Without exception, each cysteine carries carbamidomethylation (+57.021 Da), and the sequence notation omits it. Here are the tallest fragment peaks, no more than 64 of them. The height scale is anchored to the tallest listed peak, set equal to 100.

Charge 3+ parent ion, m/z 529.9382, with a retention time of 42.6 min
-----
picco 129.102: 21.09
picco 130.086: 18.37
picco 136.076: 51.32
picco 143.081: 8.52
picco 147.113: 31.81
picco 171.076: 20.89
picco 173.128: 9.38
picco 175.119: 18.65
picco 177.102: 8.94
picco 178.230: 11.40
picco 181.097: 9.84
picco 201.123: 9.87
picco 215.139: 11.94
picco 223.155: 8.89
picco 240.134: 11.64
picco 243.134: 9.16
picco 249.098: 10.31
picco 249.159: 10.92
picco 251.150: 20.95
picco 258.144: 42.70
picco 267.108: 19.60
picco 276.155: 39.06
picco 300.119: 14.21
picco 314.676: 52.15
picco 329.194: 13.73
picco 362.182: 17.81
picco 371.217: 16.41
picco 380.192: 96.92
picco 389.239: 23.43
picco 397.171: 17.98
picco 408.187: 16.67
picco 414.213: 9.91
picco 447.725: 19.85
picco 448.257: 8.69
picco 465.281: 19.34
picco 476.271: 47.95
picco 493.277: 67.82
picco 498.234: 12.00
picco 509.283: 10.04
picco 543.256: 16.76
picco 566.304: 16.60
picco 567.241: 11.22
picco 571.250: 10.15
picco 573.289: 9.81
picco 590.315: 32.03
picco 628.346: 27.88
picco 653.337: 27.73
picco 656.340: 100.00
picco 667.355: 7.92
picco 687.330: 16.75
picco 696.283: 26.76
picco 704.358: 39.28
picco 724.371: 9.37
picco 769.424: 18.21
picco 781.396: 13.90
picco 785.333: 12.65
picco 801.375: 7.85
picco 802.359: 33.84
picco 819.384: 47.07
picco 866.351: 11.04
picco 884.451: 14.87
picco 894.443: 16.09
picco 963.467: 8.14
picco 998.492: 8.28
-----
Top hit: LEHLYLN[+0.9840]NNSIEK, probability 99%
Modifications: deamidation on N7
Elemental formula: C70H110N18O24
Calculated monoisotopic mass: 1586.7940 Da
Intensity explained: 68%
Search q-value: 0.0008
Taxon: Homo sapiens
Identified fragments: 129.10 = y1-H2O | 130.09 = y1-NH3 | 136.08 = imm(Y) | 147.11 = y1 | 173.13 = internal SI-CO | 201.12 = internal SI | 215.14 = a2 | 223.16 = internal HL-CO | 243.13 = b2 | 249.10 = internal EH-H2O | 251.15 = internal HL | 258.14 = y2-H2O | 267.11 = internal EH | 276.16 = y2 | 362.18 = b3-H2O | 380.19 = b3 | 389.24 = y3 | 414.21 = internal HLY | 465.28 = a4 | 476.27 = y4 | 493.28 = b4 | 543.26 = internal EHLY | 573.29 = y5-NH3 | 590.32 = y5 | 628.35 = a5 | 656.34 = b5 | 687.33 = y6-NH3 | 704.36 = y6 | 769.42 = b6 | 801.38 = y7-H2O | 802.36 = y7-NH3 | 819.38 = y7 | 884.45 = b7 | 998.49 = b8

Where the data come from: The biological source of the sample is Homo sapiens. Sample conditions: material: annulus fibrosus; treatment: ex vivo explant culture with heavy arginine and lysine in hypoxia (1% oxygen); time: 7 days; medium: arginine- and lysine-free alpha-MEM with 10% dialysed FBS, Arg6 and Lys4. Proteins were digested with trypsin. Instrument used: Orbitrap Fusion Lumos. Fragmentation used: HCD.